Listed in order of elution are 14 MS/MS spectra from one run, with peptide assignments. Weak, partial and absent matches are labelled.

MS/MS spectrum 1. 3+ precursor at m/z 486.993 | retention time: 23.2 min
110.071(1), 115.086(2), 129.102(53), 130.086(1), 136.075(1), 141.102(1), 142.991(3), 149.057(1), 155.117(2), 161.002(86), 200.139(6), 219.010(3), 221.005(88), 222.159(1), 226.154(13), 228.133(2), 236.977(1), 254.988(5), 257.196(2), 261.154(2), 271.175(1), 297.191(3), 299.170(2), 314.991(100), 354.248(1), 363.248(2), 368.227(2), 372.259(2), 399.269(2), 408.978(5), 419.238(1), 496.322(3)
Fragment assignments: -
What it could be: no reliable match

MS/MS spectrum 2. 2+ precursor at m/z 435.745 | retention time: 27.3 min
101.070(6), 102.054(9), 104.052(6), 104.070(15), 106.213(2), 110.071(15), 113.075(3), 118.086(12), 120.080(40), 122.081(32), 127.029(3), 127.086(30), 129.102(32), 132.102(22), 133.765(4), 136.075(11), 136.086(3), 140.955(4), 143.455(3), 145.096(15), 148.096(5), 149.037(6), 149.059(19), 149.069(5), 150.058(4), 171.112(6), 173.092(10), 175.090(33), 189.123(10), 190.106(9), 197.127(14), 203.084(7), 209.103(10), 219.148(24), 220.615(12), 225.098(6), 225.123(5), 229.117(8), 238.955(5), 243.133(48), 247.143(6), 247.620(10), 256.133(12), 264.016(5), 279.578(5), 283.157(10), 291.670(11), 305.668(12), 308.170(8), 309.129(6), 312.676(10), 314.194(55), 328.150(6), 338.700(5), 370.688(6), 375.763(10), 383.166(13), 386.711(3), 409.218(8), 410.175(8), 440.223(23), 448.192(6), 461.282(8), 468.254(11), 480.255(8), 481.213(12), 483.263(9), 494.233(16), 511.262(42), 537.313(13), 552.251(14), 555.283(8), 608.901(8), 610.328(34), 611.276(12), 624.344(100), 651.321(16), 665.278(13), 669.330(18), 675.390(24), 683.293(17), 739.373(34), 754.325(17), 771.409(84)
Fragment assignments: -
What it could be: no peptide assigned

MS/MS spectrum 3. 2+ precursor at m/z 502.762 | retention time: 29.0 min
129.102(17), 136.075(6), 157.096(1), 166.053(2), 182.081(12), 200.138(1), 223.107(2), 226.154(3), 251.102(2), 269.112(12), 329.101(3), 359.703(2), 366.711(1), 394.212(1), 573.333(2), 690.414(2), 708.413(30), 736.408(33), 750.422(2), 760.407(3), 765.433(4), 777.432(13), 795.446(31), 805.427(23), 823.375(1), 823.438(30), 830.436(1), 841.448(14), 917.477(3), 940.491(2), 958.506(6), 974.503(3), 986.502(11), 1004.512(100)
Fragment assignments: -
What it could be: unidentified

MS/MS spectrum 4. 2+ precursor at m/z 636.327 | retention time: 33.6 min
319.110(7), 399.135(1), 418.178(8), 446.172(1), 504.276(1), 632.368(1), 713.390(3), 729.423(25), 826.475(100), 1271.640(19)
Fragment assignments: -
What it could be: no reliable match

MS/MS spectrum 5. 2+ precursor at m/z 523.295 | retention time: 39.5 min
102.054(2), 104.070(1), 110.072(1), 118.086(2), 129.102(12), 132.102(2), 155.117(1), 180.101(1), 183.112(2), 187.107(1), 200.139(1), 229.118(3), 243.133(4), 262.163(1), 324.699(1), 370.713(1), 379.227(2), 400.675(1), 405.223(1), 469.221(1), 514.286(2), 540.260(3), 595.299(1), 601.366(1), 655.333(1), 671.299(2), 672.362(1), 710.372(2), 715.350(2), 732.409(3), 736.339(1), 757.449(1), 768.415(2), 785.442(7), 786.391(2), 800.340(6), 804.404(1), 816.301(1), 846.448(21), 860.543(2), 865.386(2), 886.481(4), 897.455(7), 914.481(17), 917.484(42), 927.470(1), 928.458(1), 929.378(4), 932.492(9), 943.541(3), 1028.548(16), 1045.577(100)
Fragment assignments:
m/z 132.102: y1
m/z 601.366: y5
m/z 732.409: y6
m/z 846.448: y7
m/z 917.484: y8
m/z 200.139: b2
m/z 672.362: b6
m/z 785.442: b7
m/z 914.481: b8
m/z 243.133: y2-H2O
m/z 183.112: b2-NH3
m/z 655.333: b6-NH3
m/z 768.415: b7-NH3
m/z 897.455: b8-NH3
m/z 757.449: a7
m/z 514.286: p-H2O++
m/z 1045.577: p
m/z 102.054: imm. E
What it could be:
  KANMRALEL 99%
Modifications: none
Theoretical neutral mass: 1044.5750 Da
Source protein: Coiled-coil domain-containing protein 88B (CCDC88B, A6NC98)
Order not fixed by the main ion series: R5-A6

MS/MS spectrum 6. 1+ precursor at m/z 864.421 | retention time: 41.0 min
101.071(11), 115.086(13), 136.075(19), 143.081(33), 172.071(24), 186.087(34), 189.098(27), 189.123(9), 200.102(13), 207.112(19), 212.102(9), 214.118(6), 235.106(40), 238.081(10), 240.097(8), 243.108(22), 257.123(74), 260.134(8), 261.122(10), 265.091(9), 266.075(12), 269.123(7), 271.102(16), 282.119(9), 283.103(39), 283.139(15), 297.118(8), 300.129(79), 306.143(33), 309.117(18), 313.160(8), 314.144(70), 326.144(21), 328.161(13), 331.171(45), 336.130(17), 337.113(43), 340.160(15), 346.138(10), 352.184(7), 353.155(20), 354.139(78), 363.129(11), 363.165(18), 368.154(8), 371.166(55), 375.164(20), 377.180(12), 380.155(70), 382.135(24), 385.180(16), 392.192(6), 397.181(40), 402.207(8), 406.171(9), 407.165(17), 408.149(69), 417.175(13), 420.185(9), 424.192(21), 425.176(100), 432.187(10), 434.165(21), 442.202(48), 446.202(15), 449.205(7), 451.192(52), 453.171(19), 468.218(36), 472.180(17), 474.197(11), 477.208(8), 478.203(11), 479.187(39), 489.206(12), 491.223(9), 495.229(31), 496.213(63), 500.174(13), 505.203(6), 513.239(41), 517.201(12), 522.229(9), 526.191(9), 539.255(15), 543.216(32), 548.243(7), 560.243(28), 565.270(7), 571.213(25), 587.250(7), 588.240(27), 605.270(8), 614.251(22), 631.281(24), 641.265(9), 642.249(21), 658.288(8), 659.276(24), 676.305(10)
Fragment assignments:
m/z 189.123: y2
m/z 352.184: y3
m/z 143.081: b2
m/z 257.123: b3
m/z 314.144: b4
m/z 442.202: b5
m/z 513.239: b6
m/z 676.305: b7
m/z 297.118: b4-NH3
m/z 424.192: b5-H2O
m/z 425.176: b5-NH3
m/z 495.229: b6-H2O
m/z 496.213: b6-NH3
m/z 658.288: b7-H2O
m/z 659.276: b7-NH3
m/z 115.086: a2
m/z 243.108: internal ANG
m/z 300.129: internal NGQ
m/z 306.143: internal AYA
m/z 363.165: internal QAY
m/z 371.166: internal ANGQ
m/z 420.185: internal GQAY
m/z 101.071: imm. Q
m/z 136.075: imm. Y
What it could be:
  AANGQAYAV 95%
Modifications: none
Theoretical neutral mass: 863.4137 Da
Source protein: Pleckstrin homology domain-containing family B member 2 (PLEKHB2, Q96CS7)
Order not fixed by the main ion series: A8-V9

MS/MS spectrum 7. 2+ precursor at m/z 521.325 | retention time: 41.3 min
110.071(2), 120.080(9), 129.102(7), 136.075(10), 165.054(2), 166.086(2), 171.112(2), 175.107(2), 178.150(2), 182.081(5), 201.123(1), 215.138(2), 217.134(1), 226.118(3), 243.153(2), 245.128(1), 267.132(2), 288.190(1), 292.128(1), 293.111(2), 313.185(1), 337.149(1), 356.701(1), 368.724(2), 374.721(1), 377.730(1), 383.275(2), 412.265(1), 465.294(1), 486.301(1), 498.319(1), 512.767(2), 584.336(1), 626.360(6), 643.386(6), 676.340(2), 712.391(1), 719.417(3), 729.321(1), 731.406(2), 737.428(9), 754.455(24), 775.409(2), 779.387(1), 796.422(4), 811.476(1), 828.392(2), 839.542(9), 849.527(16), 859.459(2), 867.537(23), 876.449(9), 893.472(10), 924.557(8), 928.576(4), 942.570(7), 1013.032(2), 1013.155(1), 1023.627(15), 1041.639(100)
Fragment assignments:
m/z 175.107: y2
m/z 288.190: y3
m/z 383.275: b3
m/z 626.360: b5
m/z 754.455: b6
m/z 377.730: b6++
m/z 867.537: b7
m/z 924.557: b8
m/z 737.428: b6-NH3
m/z 368.724: b6-H2O++
m/z 849.527: b7-H2O
m/z 839.542: a7
m/z 1041.639: p
What it could be:
  RLLENKIGV 90%
Modifications: none
Theoretical neutral mass: 1040.6342 Da
Source protein: Tryptophan 2,3-dioxygenase (TDO2, P48775)
Order not fixed by the main ion series: R1-L3, E4-N5

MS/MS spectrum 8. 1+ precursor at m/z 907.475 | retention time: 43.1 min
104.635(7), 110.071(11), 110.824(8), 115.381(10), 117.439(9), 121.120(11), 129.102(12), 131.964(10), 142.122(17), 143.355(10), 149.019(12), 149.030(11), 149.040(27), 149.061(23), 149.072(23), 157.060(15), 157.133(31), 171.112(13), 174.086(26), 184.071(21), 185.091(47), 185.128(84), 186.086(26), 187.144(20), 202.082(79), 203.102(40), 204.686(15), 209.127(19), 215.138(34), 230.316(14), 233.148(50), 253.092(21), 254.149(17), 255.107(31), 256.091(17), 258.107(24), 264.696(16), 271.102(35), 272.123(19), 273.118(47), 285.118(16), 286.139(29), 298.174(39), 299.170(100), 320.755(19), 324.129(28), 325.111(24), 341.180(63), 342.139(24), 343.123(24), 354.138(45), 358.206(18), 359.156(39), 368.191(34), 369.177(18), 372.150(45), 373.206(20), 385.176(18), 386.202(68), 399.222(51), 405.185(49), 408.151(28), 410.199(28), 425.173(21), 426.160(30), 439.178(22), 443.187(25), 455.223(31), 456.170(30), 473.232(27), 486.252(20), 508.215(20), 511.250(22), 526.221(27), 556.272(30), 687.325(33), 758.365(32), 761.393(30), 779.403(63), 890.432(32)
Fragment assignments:
m/z 233.148: y2
m/z 185.128: b2
m/z 299.170: b3
m/z 386.202: b4
m/z 473.232: b5
m/z 215.138: y2-H2O
m/z 368.191: b4-H2O
m/z 369.177: b4-NH3
m/z 455.223: b5-H2O
m/z 556.272: b6-H2O
m/z 758.365: b8-H2O
m/z 157.133: a2
m/z 358.206: a4
m/z 255.107: internal ANS-H2O
m/z 273.118: internal ANS
What it could be:
  LANSSTTTL 90%
Modifications: none
Theoretical neutral mass: 906.4658 Da
Source protein: Protein PRRC2B (PRRC2B, Q5JSZ5)
Order not fixed by the main ion series: L1-A2, T8-L9

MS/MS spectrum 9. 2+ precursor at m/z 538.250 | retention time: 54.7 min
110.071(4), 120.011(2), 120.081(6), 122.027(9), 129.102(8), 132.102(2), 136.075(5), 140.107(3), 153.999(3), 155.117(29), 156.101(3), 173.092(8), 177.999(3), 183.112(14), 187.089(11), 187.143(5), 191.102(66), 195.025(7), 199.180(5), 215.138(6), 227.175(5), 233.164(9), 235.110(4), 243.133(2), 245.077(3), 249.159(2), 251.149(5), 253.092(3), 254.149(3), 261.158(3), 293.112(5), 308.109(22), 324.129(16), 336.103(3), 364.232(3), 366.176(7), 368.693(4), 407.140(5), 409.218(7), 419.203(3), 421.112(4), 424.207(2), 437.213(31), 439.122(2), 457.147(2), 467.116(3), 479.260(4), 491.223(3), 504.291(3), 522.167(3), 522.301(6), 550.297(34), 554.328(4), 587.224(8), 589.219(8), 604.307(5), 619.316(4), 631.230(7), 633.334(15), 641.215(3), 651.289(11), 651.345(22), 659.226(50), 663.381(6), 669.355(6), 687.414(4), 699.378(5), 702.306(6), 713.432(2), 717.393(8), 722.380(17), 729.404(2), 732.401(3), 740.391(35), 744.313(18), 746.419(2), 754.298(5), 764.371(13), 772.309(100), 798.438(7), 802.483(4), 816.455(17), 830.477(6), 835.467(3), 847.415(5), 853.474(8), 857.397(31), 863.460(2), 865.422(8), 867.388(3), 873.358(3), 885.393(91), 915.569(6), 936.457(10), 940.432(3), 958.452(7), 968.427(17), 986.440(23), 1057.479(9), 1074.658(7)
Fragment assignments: -
What it could be: unknown

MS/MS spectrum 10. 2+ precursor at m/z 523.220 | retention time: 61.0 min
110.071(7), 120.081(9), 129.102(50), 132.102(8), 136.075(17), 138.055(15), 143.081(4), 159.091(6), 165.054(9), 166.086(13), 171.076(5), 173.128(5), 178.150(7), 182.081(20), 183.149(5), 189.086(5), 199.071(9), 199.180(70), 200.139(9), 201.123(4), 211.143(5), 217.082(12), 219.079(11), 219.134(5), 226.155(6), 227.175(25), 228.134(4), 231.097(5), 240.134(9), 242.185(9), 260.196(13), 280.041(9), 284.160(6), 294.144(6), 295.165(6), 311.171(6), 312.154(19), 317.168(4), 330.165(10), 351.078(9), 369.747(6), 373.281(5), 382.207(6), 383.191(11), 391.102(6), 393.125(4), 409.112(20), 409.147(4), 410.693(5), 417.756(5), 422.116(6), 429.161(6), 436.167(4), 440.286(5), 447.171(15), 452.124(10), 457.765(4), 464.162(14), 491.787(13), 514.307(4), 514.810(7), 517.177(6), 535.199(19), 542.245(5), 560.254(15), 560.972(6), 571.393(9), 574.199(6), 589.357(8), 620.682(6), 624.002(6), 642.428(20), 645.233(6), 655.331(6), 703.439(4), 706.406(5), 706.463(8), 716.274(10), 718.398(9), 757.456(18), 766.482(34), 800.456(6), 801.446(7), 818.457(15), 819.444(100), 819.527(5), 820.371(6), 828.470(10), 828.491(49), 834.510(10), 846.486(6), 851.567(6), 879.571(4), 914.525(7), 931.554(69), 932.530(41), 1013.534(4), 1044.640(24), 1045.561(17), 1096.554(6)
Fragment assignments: -
What it could be: unidentified
Some peaks fit a peptide that may have been co-isolated: ILTESEIKL (2+, m/z 523.31): y1 132.102, b2 227.175, y2 260.196, y3 373.281, y5 589.357, y6 718.398, y7 819.444, b8 914.525, y8 932.530

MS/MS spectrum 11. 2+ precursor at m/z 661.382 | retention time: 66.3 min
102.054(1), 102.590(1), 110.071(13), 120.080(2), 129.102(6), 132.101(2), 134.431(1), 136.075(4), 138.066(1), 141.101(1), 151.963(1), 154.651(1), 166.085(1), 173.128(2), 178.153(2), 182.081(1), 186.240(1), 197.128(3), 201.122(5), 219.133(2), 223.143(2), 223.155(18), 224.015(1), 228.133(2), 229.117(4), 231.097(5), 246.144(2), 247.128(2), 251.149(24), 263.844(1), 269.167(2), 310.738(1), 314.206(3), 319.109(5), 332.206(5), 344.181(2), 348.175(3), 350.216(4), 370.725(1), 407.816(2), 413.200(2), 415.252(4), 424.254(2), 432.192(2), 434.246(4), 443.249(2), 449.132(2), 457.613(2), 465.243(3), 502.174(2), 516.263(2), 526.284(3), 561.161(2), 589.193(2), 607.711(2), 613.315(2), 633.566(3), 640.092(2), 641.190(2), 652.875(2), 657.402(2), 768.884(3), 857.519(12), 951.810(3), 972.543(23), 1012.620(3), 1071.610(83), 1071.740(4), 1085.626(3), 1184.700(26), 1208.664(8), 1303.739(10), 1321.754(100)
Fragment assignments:
m/z 132.101: y1
m/z 657.402: y5
m/z 857.519: y7
m/z 972.543: y8
m/z 1071.610: y9
m/z 1184.700: y10
m/z 251.149: b2
m/z 350.216: b3
m/z 465.243: b4
m/z 332.206: b3-H2O
m/z 223.155: a2
m/z 1321.754: p
m/z 173.128: internal SL-CO
m/z 201.122: internal SL
m/z 110.071: imm. H
What it could be:
  HLVDSLQQLRL 98%
Modifications: none
Theoretical neutral mass: 1320.7514 Da
Source protein: Nuclear pore complex protein Nup214 (NUP214, P35658)
Order not fixed by the main ion series: S5-L6, Q7-R10

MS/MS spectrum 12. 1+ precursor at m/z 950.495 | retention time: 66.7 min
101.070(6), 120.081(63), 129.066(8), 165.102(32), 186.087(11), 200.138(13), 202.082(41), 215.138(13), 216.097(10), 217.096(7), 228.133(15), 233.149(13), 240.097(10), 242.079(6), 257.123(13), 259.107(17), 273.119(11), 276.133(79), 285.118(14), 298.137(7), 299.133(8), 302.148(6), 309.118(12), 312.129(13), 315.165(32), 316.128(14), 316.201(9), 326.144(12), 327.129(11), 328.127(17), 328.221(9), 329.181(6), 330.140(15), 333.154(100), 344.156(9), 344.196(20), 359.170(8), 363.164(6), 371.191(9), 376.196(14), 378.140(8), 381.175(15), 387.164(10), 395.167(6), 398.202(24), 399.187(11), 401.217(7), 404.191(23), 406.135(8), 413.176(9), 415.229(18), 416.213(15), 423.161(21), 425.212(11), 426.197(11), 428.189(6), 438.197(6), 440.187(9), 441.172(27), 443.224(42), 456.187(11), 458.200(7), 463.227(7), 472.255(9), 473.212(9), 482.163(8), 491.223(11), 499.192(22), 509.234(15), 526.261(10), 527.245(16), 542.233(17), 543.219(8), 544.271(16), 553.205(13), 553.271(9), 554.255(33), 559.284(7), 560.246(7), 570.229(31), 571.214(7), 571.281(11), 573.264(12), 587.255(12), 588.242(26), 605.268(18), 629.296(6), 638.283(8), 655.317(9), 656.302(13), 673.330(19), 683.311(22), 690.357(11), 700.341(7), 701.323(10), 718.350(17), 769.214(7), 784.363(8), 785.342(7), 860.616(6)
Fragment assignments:
m/z 233.149: y2
m/z 276.133: b2
m/z 333.154: b3
m/z 404.191: b4
m/z 491.223: b5
m/z 605.268: b6
m/z 718.350: b7
m/z 215.138: y2-H2O
m/z 328.221: y3-H2O
m/z 387.164: b4-NH3
m/z 473.212: b5-H2O
m/z 587.255: b6-H2O
m/z 588.242: b6-NH3
m/z 700.341: b7-H2O
m/z 701.323: b7-NH3
m/z 376.196: a4
m/z 463.227: a5
m/z 690.357: a7
m/z 216.097: internal GAS
m/z 257.123: internal QGA
m/z 273.119: internal ASN
m/z 315.165: internal SNL
m/z 329.181: internal NLT
m/z 330.140: internal GASN
m/z 344.156: internal QGAS
m/z 416.213: internal SNLT
m/z 101.070: imm. Q
m/z 120.081: imm. F
What it could be:
  FQGASNLTL 95%
Modifications: none
Theoretical neutral mass: 949.4869 Da
Source protein: ATP-dependent RNA helicase DDX18 (DDX18, Q9NVP1)
Order not fixed by the main ion series: F1-Q2, T8-L9

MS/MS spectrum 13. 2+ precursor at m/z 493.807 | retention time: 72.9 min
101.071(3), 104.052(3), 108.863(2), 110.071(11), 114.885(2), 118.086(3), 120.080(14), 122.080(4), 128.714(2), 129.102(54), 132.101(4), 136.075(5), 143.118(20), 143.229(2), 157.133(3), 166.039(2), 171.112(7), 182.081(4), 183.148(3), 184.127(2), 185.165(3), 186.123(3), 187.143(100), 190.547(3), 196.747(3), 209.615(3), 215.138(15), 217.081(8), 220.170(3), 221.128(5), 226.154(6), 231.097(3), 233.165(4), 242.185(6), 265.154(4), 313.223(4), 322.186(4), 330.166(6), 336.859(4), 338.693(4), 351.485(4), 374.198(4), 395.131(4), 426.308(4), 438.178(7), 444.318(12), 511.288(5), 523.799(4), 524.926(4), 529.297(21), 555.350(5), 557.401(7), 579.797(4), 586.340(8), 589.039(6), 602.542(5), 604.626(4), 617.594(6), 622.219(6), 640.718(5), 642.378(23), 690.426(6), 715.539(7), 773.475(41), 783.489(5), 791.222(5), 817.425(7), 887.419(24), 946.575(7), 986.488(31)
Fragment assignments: -
What it could be: unidentified

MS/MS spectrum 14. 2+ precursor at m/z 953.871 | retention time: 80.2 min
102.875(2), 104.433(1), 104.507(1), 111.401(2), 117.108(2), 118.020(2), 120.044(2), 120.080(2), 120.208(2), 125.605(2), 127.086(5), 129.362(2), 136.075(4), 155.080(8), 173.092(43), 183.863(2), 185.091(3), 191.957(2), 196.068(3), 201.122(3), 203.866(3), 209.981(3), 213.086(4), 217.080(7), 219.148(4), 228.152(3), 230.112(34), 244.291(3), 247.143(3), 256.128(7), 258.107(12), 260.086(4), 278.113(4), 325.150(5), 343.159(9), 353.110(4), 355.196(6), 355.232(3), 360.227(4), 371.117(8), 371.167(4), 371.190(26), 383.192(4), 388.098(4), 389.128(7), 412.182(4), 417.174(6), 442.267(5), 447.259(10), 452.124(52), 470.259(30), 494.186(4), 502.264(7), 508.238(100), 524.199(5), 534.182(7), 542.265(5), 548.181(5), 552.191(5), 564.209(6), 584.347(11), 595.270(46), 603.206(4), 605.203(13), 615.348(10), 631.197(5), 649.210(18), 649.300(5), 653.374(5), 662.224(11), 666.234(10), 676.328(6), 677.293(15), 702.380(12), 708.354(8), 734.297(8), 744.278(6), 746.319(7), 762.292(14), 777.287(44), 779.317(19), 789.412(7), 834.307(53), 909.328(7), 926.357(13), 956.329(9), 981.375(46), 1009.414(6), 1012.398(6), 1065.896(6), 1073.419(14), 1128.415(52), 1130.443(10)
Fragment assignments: -
What it could be: unassigned

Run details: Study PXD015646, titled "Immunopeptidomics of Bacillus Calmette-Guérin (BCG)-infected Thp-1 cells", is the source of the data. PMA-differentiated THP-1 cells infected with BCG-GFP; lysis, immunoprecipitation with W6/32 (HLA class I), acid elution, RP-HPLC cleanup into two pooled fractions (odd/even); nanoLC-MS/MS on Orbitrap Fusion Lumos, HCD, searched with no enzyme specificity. Conditions of this sample: organism: Homo sapiens infected with Mycobacterium bovis BCG; strain: THP-1; material: macrophage-like cells (PMA-differentiated); treatment: infection with BCG-GFP; extract: HLA class I-bound peptides (W6/32 immunoprecipitation); fraction: pooled odd HPLC fractions. The peptides were measured without protease digestion. Instrument of acquisition: Orbitrap Fusion Lumos.